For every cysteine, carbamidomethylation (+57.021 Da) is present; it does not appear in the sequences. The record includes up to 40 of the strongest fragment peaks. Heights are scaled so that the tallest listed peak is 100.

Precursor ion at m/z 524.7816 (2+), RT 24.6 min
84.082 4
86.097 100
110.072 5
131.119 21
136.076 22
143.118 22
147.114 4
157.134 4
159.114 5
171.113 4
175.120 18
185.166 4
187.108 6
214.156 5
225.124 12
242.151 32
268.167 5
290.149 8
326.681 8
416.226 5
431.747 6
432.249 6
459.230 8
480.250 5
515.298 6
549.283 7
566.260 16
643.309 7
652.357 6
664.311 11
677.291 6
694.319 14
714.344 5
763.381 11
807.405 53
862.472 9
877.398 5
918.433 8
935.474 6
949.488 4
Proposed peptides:
* IQLQFEDR - almost certain
PTMs: none
Molecular formula: C46H73N13O15
Mass error: +13.1 ppm
Matched intensity: 57%
Bond coverage: 5 of 7
Species: Homo sapiens
Peak labels: L/I immonium at 86.097, y6 at 807.405, b2 at 242.151, y1 at 175.120, y4 at 566.260, y5 at 694.319, b2-NH3 at 225.124, y7-NH3 at 918.433, y7-H2O++ at 459.230, y2 at 290.149, y5-NH3 at 677.291, a2 at 214.156

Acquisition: Species of origin: Homo sapiens. Pediatric focal segmental glomerulosclerosis patients were compared by steroid response to find proteins and pathways linked to steroid resistance. Formalin-fixed paraffin-embedded renal biopsies from steroid-sensitive and steroid-resistant patients were profiled by label-free LC-MS/MS proteomics. Conditions of this sample: material: kidney biopsy, formalin-fixed paraffin-embedded; clinical group: focal segmental glomerulosclerosis (children). enzyme=trypsin. Spectra from Q Exactive HF, fragmentation method HCD.